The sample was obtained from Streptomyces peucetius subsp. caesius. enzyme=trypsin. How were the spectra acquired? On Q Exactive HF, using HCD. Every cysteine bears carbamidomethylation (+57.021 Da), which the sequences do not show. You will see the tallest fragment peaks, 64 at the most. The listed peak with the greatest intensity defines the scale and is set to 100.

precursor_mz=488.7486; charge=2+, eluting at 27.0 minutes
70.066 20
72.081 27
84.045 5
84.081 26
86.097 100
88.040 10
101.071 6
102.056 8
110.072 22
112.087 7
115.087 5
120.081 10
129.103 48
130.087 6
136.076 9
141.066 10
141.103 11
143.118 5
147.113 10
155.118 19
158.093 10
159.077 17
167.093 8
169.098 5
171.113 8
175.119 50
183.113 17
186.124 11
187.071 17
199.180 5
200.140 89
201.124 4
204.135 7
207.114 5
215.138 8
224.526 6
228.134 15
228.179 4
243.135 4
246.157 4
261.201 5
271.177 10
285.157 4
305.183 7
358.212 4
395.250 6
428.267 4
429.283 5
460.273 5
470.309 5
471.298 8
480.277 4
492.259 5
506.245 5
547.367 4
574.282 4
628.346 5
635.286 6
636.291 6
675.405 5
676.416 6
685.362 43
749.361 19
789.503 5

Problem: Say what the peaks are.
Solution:
- y1+ +R, 175.12
- y4+ +IM[Oxidation]G, 492.26
- y7+ +GAE, 749.36
- b2+ +NI, 228.13
- b3+ +G, 285.16
- y1-NH3+, 158.09
- y7-CH4SO+, 685.36
- a2+, 200.14
- immonium E-H2O, 84.05
- immonium L/I, 86.10
- immonium E, 102.06
- immonium R-NH3, 112.09

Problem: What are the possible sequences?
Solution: NIGAEIM[Oxidation]GR
Certainty: fairly confident

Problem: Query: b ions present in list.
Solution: b2 and b3.

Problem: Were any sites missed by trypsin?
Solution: No missed sites.

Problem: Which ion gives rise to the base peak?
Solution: The signal at m/z 86.097 is annotated immonium L/I: the immonium ion of leucine or isoleucine.